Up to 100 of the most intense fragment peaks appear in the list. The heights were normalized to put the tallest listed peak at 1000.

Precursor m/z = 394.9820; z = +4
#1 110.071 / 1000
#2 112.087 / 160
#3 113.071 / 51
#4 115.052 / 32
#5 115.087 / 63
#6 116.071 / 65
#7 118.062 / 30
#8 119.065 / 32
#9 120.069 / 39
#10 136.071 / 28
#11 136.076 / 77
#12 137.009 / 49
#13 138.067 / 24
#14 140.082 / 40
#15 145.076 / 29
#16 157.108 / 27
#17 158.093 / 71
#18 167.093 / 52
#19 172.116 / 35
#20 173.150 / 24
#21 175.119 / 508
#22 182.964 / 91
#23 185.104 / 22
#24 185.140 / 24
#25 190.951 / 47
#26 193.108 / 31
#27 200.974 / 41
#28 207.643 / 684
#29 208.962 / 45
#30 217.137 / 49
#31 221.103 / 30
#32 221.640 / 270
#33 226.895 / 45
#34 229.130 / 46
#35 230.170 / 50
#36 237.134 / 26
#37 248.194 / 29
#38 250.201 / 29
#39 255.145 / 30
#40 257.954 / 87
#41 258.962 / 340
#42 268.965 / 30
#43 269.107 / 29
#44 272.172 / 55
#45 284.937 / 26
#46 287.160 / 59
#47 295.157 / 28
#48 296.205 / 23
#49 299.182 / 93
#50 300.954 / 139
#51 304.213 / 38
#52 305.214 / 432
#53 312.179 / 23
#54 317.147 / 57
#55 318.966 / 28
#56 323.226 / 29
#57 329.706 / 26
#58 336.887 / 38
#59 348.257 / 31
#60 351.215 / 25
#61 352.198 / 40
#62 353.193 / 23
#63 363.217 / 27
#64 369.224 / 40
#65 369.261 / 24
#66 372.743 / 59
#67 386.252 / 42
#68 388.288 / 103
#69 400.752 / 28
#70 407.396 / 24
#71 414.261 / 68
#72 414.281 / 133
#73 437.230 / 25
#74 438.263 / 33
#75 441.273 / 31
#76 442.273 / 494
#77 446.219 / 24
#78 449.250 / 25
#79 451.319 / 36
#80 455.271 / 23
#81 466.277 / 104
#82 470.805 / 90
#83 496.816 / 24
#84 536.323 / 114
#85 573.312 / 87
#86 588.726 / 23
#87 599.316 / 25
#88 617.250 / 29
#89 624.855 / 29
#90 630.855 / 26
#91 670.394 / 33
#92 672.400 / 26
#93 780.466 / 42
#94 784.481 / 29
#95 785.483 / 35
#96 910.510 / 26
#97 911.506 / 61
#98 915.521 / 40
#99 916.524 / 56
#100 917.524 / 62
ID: (tmtpro)-HMIM(ox)HK(tmtpro)R, probability 0.90
Formula: C56[13C]14H119N17[15N]4O15S2; Calculated mass: 1575.8987 Da; Precursor error: +0.1 ppm; Share of listed intensity explained: 42%; Backbone bonds with an ion: 5 of 6; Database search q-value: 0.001; Measured neutral mass: 1575.899 Da; Order not shown by the fragments: I3-M4
Annotation:
mz,ion
110.07,imm H
112.09,imm R-NH3
157.11,y1-H2O
158.09,y1-NH3
175.12,y1
221.64,b1++
287.16,b2++
304.21,y2++
305.21,cleaved tag
372.74,y3++
414.28,a1
442.27,b1
573.31,b2

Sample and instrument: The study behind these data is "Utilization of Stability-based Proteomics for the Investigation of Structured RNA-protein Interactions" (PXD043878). The sample is from Homo sapiens. Conditions of this sample: strain: LNCaP; material: nuclear lysate. Protease: trypsin. Mass spectrometer Orbitrap Exploris 480, fragmentation HCD.